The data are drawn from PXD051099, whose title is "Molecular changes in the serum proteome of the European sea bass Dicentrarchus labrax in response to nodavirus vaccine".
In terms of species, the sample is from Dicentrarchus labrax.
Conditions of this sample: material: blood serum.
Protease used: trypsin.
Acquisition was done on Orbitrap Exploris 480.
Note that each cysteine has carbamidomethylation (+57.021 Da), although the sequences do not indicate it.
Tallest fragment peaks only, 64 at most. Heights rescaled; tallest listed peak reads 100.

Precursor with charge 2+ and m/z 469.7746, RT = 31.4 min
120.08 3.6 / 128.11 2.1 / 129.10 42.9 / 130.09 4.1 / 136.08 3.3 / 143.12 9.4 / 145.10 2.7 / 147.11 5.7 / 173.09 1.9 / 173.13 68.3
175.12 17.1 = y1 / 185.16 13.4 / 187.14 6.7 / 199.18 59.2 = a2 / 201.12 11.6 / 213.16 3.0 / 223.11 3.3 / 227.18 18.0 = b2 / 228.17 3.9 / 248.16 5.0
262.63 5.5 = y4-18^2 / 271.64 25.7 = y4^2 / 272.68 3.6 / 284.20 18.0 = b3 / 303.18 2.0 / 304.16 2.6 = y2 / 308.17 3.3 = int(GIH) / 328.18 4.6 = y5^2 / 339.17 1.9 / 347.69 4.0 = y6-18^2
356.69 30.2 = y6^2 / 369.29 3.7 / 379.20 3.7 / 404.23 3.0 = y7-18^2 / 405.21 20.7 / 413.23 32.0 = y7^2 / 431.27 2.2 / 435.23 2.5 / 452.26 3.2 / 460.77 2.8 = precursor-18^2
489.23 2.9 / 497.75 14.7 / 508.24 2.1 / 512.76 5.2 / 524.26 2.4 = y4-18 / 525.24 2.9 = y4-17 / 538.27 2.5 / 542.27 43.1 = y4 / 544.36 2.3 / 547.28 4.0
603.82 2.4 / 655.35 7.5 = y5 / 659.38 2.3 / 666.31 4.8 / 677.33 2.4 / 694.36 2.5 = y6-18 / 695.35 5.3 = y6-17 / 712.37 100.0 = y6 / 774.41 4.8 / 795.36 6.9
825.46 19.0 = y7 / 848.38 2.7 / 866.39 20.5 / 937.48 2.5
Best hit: LLGIHTER
Estimated confidence: 0.99
Competing matches: none
Modified residues: none; Error: +0.1 ppm; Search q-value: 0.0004; Protein: Plasminogen (plg, A0A8C4EPU0); Residues: 646-653; Species: Dicentrarchus labrax; Precursor neutral mass: 937.535 Da; Specificity: one end was not made by the enzyme; Residues whose order the peaks leave open: H5-T6